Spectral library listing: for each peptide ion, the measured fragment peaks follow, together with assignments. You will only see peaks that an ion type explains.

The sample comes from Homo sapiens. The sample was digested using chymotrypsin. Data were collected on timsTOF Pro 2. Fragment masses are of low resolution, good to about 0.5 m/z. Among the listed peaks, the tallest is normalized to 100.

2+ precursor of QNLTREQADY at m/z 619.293
297.14	26% y2
339.20	4% b3-NH3
356.22	4% b3
368.18	4% y3
429.28	5% a4
478.22	5% y4-H2O
519.78	30% b9-H2O(2+)
528.78	16% b9(2+)
596.34	6% b5-NH3
610.31	100% precursor-H2O(2+)
724.38	6% b6-H2O
725.37	12% b6-NH3
781.36	7% y6
853.42	15% b7-NH3
854.41	6% b7-NH3 iso1
865.39	9% y7-NH3
870.44	7% b7
882.40	22% y7
883.41	7% y7 iso1
924.45	12% b8-NH3
941.48	4% b8
995.48	12% y8
996.48	8% y8 iso1
1039.47	13% b9-NH3
1056.49	8% b9
Confidence in the match: confident, 99%

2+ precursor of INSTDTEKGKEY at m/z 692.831
293.14	35% y2-H2O
297.19	13% b3-H2O
315.20	26% b3
496.27	56% y4
497.30	9% y4 iso1
531.26	22% b5
535.80	8% y9(2+)
537.80	32% b10(2+)
579.29	47% y10(2+)
602.32	68% b11(2+)
624.36	41% y5
625.35	13% y5 iso1
632.31	8% b6
636.31	100% y11(2+)
683.84	93% precursor-H2O(2+)
753.39	23% y6
854.43	25% y7
889.43	14% b8
969.45	25% y8
970.45	15% y8 iso1
1070.49	37% y9
1071.49	18% y9 iso1
1074.53	42% b10
1157.51	35% y10
1158.53	16% y10 iso1
Confidence in the match: confident, 99%

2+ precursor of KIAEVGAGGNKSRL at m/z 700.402
326.20	5% b7-H2O(2+)
424.29	5% b4-H2O
513.37	31% a5 or b11(2+)
541.36	13% b5
570.39	26% a6
579.84	75% y12(2+)
580.33	24% b6-H2O
598.39	9% b6
617.40	19% y5
636.37	38% y13(2+)
669.41	26% b7
674.38	18% y6
731.43	100% y7
859.48	53% y9
897.48	19% b10
958.53	44% y10
959.52	26% y10 iso1
1158.61	47% y12
1271.68	5% y13
Confidence in the match: confident, 99%

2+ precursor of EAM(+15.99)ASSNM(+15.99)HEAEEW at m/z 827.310
205.14	13% y1
316.16	63% y2-H2O
330.15	38% b3-H2O
334.17	49% y2
348.15	30% b3
401.18	47% b4-H2O
402.18	12% b4-H2O iso1
419.19	39% b4
445.20	18% y3-H2O
463.21	38% y3
488.21	24% b5-H2O
489.21	10% b5-H2O iso1
506.22	22% b5
575.23	10% b6-H2O
689.26	12% b7-H2O
725.28	100% b13(2+)
727.28	40% y12(2+)
762.80	12% y13(2+)
800.33	12% y6
818.31	46% precursor-H2O(2+)
947.35	16% y7
1102.40	11% b10-H2O
1148.42	19% y9
1149.41	15% y9 iso1
1173.41	9% b11-H2O
1235.43	14% y10
1306.48	9% y11
1431.47	17% b13-H2O
Confidence in the match: confident, 99%

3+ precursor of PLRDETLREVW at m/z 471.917
205.13	6% y1
466.28	16% precursor-H2O(3+)
491.30	13% b8(2+)
555.82	87% b9(2+)
589.33	11% y4
590.33	4% y4 iso1
602.33	18% y9(2+)
605.35	100% b10(2+)
611.33	5% b5
658.87	67% y10(2+)
702.41	25% y5
703.41	6% y5 iso1
712.37	5% b6
803.45	11% y6
Confidence in the match: confident, 99%